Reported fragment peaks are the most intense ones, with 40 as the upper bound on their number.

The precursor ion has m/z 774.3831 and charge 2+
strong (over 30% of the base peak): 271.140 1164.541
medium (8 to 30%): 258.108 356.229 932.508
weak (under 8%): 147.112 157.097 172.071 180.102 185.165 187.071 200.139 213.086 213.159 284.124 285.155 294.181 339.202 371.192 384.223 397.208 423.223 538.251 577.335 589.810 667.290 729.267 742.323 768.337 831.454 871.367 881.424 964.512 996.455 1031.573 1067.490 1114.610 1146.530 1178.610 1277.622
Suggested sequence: VGNLPADITEDEFK [very strong, 99%]
Calculated mass: 1546.7515 Da
Error: +0.1 ppm
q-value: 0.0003
From protein: Splicing factor, proline- and glutamine-rich (Sfpq, Q8VIJ6)
Position in protein: 293-306
Protein's organism: Mus musculus
Neutral mass: 1546.752 Da
Termini: one end was not made by the enzyme
Order not shown by the fragments: V1-G2
Fragment ions: 1164.541 [y10], 271.140 [b3], 356.229 [a4], 768.337 [y6], 1067.490 [y9], 285.155 [int. GNL], 384.223 [b4], 881.424 [y7], 187.071 [int. AD], 1277.622 [y11], 172.071 [int. GN], 157.097 [b2], 284.124 [int. PAD], 996.455 [y8], 147.112 [y1], 294.181 [y2], 667.290 [y5], 397.208 [int. LPAD], 1146.530 [y10-H2O], 538.251 [y4], 423.223 [y3]

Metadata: The sample material stems from Mus musculus. Sample conditions: material: RNA pull-down eluate from differentiated neuronal cell lysate; extract: desthiobiotinylated RNA affinity purification. Cleavage enzyme: trypsin. The instrument was Q Exactive HF. Multiply charged fragments may be listed at their singly charged m/z, since the data were charge-deconvoluted.